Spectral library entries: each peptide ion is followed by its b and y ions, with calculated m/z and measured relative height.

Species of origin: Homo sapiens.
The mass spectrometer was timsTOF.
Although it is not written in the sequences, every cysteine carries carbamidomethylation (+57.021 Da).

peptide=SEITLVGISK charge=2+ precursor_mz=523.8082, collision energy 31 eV
217.082 71 b2
234.145 50 y2
330.166 50 b3
404.250 58 y4
503.319 79 y5
616.403 100 y6
643.366 37 b6
717.451 54 y7
830.535 84 y8

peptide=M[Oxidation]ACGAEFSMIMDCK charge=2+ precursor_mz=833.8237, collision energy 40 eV
219.080 52 b2
307.143 50 y2
379.110 59 b3
422.170 100 y3
436.132 30 b4
507.169 50 b5
553.211 29 y4
636.212 40 b6
783.280 63 b7
797.335 43 y6
870.312 53 b8
884.367 42 y7
1001.353 9 b9
1031.436 35 y8
1160.479 16 y9
1231.516 9 y10
1245.477 37 b11
1288.537 55 y11

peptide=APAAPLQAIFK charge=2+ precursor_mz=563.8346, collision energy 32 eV
240.134 46 b3
311.171 22 b4
408.224 41 b5
478.302 59 y4
606.361 48 y5
649.367 97 b7
719.445 38 y6
816.498 100 y7
887.535 53 y8
958.572 50 y9
1055.625 36 y10

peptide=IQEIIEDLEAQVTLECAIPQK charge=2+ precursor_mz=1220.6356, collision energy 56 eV
242.150 47 b2
371.193 34 b3
372.224 100 y3
484.277 45 b4
485.308 21 y4
597.361 29 b5
716.376 17 y6
841.430 9 b7
845.419 35 y7
954.514 24 b8
958.503 18 y8
1059.550 14 y9
1083.557 15 b9
1158.619 30 y10
1282.652 17 b11
1357.714 12 y12
1381.721 27 b12
1599.841 22 y14

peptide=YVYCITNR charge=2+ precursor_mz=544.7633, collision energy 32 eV
263.139 54 b2
390.210 44 y3
503.294 100 y4
663.324 54 y5
826.388 68 y6
925.456 40 y7

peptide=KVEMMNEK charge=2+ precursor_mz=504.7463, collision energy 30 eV
276.155 100 y2
390.198 90 y3
521.239 68 y4
619.294 55 b5
652.279 72 y5
733.337 60 b6
781.322 55 y6
880.390 73 y7